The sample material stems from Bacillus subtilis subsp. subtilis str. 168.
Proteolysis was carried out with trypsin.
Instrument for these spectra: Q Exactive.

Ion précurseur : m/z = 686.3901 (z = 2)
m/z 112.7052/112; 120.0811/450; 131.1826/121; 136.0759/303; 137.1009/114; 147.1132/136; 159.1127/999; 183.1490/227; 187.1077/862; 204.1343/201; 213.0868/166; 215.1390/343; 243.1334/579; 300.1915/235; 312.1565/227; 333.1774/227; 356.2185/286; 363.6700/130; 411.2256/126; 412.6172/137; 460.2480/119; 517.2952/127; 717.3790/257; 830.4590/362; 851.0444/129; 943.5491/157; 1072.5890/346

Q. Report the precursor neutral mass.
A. 1370.766 Da, from (m/z − 1.00728) × 2.

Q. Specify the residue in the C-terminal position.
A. It is lysine (K).

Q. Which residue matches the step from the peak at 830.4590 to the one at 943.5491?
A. Gap of 113.0901 observed, consistent with residue mass 113.0841 for leucine or isoleucine (L/I).

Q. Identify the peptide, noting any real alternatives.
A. SVIELLAEAIEGK (0.99)

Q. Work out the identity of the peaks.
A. 159.1127 (a2), 187.1077 (b2), 243.1334 (internal-IE), 830.4590 (y8), 1072.5890 (y10), 215.1390 (internal-IE-CO), 356.2185 (internal-IEL), 717.3790 (y7), 300.1915 (b3), 333.1774 (y3), 204.1343 (y2), 943.5491 (y9), 147.1132 (y1), 517.2952 (y5), 411.2256 (b4-H2O)

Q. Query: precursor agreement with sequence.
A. Calculated m/z 686.3901 implies an error of 0.0 ppm.

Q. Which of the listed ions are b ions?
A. b2 and b3.

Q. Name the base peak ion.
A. The ion a2 gives the peak at m/z 159.1127; it corresponds to the first 2 residues (SV), charge 1+, minus CO.